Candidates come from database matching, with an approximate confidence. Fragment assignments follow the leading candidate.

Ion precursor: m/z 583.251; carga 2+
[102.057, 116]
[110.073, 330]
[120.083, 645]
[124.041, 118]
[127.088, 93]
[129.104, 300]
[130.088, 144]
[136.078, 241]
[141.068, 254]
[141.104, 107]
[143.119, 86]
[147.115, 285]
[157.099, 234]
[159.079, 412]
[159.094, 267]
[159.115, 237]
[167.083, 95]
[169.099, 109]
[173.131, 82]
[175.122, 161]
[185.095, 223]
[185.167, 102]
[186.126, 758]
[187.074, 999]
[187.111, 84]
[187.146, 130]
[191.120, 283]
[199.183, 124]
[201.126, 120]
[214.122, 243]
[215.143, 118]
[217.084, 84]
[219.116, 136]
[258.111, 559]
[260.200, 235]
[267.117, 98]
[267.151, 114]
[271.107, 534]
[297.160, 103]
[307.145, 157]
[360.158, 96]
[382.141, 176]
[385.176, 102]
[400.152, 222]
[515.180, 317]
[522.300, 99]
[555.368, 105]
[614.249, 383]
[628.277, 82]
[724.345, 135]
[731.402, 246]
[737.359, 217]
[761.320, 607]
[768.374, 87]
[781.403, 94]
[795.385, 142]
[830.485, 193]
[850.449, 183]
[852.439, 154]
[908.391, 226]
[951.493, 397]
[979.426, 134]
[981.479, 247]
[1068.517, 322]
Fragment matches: imm E 102.06 | imm H 110.07 | imm F 120.08 | a2 159.08 | b2 187.07 | b3 258.11 | y2 271.11 | y3-H2O 382.14 | y3 400.15 | y4 515.18 | y5 614.25 | y6 761.32 | y7 908.39 | y8 979.43
Putative peptide: GEAFFVDEHD
How sure: 99%
Mods: none
Theoretical neutral mass: 1164.4724 Da
Explained intensity: 39%
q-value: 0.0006
Observed mass: 1164.487 Da
Termini: one end was not made by the enzyme

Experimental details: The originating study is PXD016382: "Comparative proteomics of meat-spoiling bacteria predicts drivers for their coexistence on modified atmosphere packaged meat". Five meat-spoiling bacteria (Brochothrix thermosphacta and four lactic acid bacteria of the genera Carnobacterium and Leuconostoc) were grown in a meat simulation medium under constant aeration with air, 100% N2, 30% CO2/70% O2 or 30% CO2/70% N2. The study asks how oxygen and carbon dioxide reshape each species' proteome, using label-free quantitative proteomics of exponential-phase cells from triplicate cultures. Digestion was done with trypsin. Instrument: Q Exactive HF-X (fragmentation by HCD).